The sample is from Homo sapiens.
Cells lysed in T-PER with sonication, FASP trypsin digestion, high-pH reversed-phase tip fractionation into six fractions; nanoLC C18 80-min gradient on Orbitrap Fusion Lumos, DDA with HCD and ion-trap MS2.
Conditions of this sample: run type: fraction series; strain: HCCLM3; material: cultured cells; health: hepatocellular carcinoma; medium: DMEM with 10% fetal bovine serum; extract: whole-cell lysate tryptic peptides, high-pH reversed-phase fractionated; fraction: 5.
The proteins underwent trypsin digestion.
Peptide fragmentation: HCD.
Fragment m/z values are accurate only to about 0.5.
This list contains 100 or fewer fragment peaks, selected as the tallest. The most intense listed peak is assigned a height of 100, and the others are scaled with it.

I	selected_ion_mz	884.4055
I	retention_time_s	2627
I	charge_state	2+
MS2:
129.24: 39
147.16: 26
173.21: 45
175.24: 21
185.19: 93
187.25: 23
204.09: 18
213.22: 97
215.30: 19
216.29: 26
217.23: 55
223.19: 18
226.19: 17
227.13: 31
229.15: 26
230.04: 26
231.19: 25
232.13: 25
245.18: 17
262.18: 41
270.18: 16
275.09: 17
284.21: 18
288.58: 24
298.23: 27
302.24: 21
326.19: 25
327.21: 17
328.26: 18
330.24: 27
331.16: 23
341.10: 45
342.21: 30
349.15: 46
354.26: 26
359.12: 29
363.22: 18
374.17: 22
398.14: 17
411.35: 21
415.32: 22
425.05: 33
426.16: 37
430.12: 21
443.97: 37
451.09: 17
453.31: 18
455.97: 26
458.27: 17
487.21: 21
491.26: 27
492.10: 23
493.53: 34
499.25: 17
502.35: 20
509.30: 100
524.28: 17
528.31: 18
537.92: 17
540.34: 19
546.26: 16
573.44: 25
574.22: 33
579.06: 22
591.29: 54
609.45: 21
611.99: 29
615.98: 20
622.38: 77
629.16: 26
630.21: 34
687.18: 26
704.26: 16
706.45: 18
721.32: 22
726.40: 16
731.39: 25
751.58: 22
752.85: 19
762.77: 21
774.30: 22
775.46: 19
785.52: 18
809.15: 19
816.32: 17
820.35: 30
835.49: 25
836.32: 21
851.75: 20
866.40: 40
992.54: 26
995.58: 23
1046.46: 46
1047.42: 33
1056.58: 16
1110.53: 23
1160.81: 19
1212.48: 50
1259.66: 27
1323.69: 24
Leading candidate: IVETLGC[+57.0215]C[+57.0215]NVIC[+57.0215]SDK (almost certain)
PTMs: carbamidomethylation on C7, carbamidomethylation on C8 and carbamidomethylation on C12
Chemical formula: C71H122N20O26S3
Monoisotopic mass: 1766.8001 Da
Mass error: -2.1 ppm
Matched intensity: 26%
Bond coverage: 10 of 14
Protein: Calcium-transporting ATPase type 2C member 1 (ATP2C1, P98194)
Location: 337-351
Organism: Homo sapiens
Neutral mass: 1766.796 Da
Termini: one end was not made by the enzyme
Order not fixed by the main ion series: I1-V2, E3-L5, G6-C7
Assigned peaks: 509.30 is y(4), 213.22 is b(2), 185.19 is a(2), 622.38 is y(5), 1212.48 is y(10), 349.15 is y(3), 262.18 is y(2), 491.26 is y(4)-H2O, 1259.66 is b(11), 147.16 is y(1), 835.49 is y(7), 995.58 is y(8), 721.32 is y(6), 415.32 is a(4), 528.31 is a(5), 245.18 is y(2)-NH3